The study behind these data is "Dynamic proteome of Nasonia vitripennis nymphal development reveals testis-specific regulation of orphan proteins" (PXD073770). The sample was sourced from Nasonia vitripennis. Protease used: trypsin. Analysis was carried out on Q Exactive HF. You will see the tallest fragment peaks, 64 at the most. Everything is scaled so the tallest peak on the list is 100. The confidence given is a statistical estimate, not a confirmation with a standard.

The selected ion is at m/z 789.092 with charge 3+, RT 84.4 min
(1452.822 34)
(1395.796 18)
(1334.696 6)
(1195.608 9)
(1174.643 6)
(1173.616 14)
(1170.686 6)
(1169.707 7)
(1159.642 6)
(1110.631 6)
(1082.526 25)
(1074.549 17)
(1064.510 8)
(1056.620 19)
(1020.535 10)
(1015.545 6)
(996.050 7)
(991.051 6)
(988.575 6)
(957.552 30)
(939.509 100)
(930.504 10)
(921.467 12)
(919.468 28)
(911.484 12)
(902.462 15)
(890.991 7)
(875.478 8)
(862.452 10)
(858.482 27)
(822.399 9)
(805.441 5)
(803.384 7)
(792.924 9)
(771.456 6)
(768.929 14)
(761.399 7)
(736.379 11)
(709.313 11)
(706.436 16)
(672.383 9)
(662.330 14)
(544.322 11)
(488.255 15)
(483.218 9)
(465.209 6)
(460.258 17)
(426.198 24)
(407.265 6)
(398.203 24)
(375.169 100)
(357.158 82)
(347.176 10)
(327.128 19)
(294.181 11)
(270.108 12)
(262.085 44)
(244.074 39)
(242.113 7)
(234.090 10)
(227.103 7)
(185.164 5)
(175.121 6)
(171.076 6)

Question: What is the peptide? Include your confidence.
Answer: C[Carbamidomethyl]TLIPGDGVGPELVVSVQHIFK [99%]

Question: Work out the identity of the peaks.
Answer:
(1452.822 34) [y13]
(1395.796 18) [y12]
(1334.696 6) [?]
(1195.608 9) [?]
(1174.643 6) [?]
(1173.616 14) [?]
(1170.686 6) [?]
(1169.707 7) [y10]
(1159.642 6) [?]
(1110.631 6) [?]
(1082.526 25) [?]
(1074.549 17) [?]
(1064.510 8) [?]
(1056.620 19) [y9]
(1020.535 10) [?]
(1015.545 6) [?]
(996.050 7) [y19++]
(991.051 6) [?]
(988.575 6) [?]
(957.552 30) [y8]
(939.509 100) [y18++]
(930.504 10) [y18-H2O++]
(921.467 12) [?]
(919.468 28) [?]
(911.484 12) [?]
(902.462 15) [?]
(890.991 7) [?]
(875.478 8) [?]
(862.452 10) [?]
(858.482 27) [y7]
(822.399 9) [?]
(805.441 5) [?]
(803.384 7) [?]
(792.924 9) [?]
(771.456 6) [y6]
(768.929 14) [?]
(761.399 7) [?]
(736.379 11) [?]
(709.313 11) [?]
(706.436 16) [?]
(672.383 9) [y5]
(662.330 14) [?]
(544.322 11) [y4]
(488.255 15) [b4]
(483.218 9) [internal PGDGVG]
(465.209 6) [?]
(460.258 17) [a4]
(426.198 24) [internal PGDGV]
(407.265 6) [y3]
(398.203 24) [?]
(375.169 100) [b3]
(357.158 82) [b3-H2O]
(347.176 10) [a3]
(327.128 19) [internal PGDG]
(294.181 11) [y2]
(270.108 12) [internal PGD]
(262.085 44) [b2]
(244.074 39) [b2-H2O]
(242.113 7) [?]
(234.090 10) [a2]
(227.103 7) [internal PE]
(185.164 5) [?]
(175.121 6) [?]
(171.076 6) [?]
Probably mixed in: TGIPKDAIDYVIYGTVMQEVR [z=3] - 175.121 y1, 662.330 y5, 761.399 y6, 911.484 b9, 919.468 y8, 1074.549 b10, 1082.526 y9, 1173.616 b11, 1195.608 y10